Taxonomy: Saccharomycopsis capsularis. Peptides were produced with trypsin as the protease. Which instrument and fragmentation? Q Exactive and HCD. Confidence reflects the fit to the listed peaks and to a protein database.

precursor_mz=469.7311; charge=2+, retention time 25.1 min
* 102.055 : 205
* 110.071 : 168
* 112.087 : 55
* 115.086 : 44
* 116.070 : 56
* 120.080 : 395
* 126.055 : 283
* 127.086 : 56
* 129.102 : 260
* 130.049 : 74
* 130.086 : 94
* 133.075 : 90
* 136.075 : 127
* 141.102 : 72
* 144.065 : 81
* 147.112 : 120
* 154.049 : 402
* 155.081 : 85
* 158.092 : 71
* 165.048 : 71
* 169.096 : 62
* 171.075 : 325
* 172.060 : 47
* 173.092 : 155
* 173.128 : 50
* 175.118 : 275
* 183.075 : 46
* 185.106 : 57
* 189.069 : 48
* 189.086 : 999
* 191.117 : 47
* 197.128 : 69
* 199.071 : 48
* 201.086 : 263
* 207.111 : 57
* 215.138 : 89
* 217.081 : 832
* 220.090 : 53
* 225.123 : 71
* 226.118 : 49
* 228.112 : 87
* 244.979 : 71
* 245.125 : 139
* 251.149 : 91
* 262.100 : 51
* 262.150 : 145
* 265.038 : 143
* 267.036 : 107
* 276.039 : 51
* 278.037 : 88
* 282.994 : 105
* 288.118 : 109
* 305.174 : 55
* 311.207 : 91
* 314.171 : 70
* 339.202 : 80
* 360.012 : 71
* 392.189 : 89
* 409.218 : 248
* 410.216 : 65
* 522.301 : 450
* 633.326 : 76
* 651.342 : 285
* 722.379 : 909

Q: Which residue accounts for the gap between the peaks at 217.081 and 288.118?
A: It works out to 71.037, which fits alanine (A) (residue mass 71.037).

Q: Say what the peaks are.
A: 102.055: immonium E, 112.087: immonium R-NH3, 120.080: immonium F, 158.092: y1-NH3, 173.092: EA-CO internal, 175.118: y1, 183.075: EA-H2O internal, 189.086: a2, 199.071: b2-H2O, 201.086: EA internal, 217.081: b2, 245.125: y2-NH3, 262.150: y2, 288.118: b3, 314.171: AEL internal, 392.189: y3-NH3, 409.218: y3, 522.301: y4, 651.342: y5, 722.379: y6

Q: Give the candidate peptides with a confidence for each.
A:
- SEAELFSR, probability 99%

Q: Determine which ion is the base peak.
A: Ion: a2. m/z: 189.086. Corresponds to the first 2 residues (SE), charge 1+, minus CO.

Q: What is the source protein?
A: Septin (DASC09_051710, A0AAV5QTF7, Saccharomycopsis crataegensis), residues 411 to 418.